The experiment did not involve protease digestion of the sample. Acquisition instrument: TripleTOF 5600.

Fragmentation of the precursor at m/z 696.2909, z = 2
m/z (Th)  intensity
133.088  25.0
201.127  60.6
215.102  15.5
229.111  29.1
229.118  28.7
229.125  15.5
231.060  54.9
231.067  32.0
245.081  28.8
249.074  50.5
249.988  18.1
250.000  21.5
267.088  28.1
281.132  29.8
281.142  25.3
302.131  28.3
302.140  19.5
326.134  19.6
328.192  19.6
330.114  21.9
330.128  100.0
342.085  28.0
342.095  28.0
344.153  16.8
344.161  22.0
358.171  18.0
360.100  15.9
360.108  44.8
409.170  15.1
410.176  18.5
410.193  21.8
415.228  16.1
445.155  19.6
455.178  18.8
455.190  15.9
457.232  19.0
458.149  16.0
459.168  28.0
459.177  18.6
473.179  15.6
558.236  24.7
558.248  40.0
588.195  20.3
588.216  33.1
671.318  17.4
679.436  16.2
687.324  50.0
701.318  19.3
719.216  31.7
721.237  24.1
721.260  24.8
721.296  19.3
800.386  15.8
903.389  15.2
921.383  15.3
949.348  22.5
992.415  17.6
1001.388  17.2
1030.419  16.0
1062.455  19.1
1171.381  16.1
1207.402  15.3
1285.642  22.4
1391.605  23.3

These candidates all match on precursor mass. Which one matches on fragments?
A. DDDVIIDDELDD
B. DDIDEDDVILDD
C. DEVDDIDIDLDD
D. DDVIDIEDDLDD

Selected: D, DDVIDIEDDLDD.

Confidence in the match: very high
Peak identities: b2 (231.060), y2 (249.074), a3 (302.131), b3 (330.128), int. EDD-H2O (342.095), y3-H2O (344.153), int. EDD (360.100), y4-H2O (459.168), int. DIED (473.179), b5 (558.236), b6 (671.318), y6 (721.260), b7 (800.386), y8 (949.348), b9 (1030.419), y9 (1062.455)